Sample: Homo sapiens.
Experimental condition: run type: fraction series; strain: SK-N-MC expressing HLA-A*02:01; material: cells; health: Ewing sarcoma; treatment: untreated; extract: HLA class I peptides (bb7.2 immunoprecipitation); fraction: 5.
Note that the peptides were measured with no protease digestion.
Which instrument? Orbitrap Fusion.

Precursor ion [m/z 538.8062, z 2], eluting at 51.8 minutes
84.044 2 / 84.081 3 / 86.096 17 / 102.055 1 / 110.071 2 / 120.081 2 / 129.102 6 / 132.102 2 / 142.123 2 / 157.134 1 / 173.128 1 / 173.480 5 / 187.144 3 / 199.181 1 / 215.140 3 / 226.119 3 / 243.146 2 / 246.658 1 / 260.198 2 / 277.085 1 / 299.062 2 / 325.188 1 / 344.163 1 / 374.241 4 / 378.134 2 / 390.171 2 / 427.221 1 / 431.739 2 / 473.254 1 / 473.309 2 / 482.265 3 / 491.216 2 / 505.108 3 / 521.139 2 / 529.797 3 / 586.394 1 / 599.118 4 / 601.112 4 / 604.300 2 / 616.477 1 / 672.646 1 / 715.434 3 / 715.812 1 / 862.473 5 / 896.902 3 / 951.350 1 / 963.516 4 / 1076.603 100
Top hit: ITM[+15.9949]EIVNKL
How sure: confident
Modified residues: oxidation on M3 | Chemical formula: C47H85N11O15S | Theoretical neutral mass: 1075.5947 Da | Share of listed intensity explained: 77% | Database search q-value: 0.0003 | Precursor neutral mass: 1075.598 Da | Stretches of unproven order: none
Identified fragments: imm E-H2O at 84.044 | imm K-NH3 at 84.081 | imm L/I at 86.096 | imm E at 102.055 | y1 at 132.102 | a2 at 187.144 | b2 at 215.140 | y2 at 260.198 | b3-H2O at 344.163 | y3 at 374.241 | internal-TM[+15.9949]E at 378.134 | internal-M[+15.9949]EI at 390.171 | b4-CH4SO at 427.221 | y7^2 at 431.739 | b8^2 at 473.254 | y4 at 473.309 | y8^2 at 482.265 | b4 at 491.216 | precursor-H2O^2 at 529.797 | y5 at 586.394 | b5 at 604.300 | y6 at 715.434 | y7 at 862.473 | y8 at 963.516 | precursor at 1076.603